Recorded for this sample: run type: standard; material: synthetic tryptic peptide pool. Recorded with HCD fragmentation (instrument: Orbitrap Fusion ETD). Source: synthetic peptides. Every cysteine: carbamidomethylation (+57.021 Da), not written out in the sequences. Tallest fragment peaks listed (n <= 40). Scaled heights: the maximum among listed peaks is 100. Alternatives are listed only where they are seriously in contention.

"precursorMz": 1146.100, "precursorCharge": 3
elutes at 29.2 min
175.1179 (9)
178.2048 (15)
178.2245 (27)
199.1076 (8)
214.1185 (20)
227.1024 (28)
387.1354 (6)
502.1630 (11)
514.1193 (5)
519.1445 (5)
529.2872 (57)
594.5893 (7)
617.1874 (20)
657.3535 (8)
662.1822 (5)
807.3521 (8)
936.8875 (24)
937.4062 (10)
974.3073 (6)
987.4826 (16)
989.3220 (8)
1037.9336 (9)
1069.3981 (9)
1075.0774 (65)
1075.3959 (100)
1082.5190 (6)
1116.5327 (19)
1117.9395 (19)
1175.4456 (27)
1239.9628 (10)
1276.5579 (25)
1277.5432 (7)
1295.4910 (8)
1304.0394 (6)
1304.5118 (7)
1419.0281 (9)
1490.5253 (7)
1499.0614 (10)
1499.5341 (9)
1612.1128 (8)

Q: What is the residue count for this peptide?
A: 29 residues.

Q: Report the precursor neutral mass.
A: 3435.278 Da, which is the difference m/z − 1.00728 multiplied by 3.

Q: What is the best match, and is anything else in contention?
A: VNPECDDQEDCSDGSDEAHCECGLQPAWR (almost certain, 99%)

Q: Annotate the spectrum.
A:
- y1 +R, 175.1179
- y4 +PAW, 529.2872
- y5 +Q, 657.3535
- y8 +CGL, 987.4826
- y9 +E, 1116.5327
- y10 +C, 1276.5579
- y13^2 +EAH, 807.3521
- y16^2 +GSD, 936.8875
- y18^2 +SD, 1037.9336
- y19^2 +C, 1117.9395
- y20^2 +D, 1175.4456
- y21^2 +E, 1239.9628
- y22^2 +Q, 1304.0394
- y24^2 +DD, 1419.0281
- y25^2 +C, 1499.0614
- y27^2 +PE, 1612.1128
- y27^3, 1075.0774
- b2 +VN, 214.1185
- y22-NH3^2, 1295.4910
- y25-NH3^2, 1490.5253
- b9-H2O, 1069.3981
- PE-CO internal, 199.1076
- PE internal, 227.1024
- PEC internal, 387.1354
- PECD internal, 502.1630
- CDDQ internal, 519.1445
- PECDD internal, 617.1874
- y27^3 13C, 1075.3959
- y10 13C, 1277.5432